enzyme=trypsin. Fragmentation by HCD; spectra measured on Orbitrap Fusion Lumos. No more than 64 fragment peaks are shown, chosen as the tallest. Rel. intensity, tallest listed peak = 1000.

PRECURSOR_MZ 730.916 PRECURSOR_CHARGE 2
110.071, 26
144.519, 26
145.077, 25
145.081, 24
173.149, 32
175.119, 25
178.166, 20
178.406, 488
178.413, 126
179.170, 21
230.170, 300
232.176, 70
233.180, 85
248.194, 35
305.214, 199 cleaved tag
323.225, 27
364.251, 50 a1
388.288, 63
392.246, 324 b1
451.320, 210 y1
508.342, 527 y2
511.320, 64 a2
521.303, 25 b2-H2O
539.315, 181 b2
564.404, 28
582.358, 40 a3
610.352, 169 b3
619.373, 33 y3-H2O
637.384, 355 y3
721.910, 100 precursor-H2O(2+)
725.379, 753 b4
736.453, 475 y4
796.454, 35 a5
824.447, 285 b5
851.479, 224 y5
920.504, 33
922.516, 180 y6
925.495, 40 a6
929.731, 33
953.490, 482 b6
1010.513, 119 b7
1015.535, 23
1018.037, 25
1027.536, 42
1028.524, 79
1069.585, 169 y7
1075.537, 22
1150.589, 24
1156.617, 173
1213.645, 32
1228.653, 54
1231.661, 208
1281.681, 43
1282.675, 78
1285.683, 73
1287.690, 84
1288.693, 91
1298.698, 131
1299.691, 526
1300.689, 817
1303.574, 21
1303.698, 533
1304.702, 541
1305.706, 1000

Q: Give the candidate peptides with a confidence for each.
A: [TMTpro]-SFADVEGK[TMTpro]
Reliability: 99%

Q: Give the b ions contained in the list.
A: b1, b2, b3, b4, b5, b6 and b7.

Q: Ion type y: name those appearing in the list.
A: y1, y2, y3, y4, y5, y6 and y7.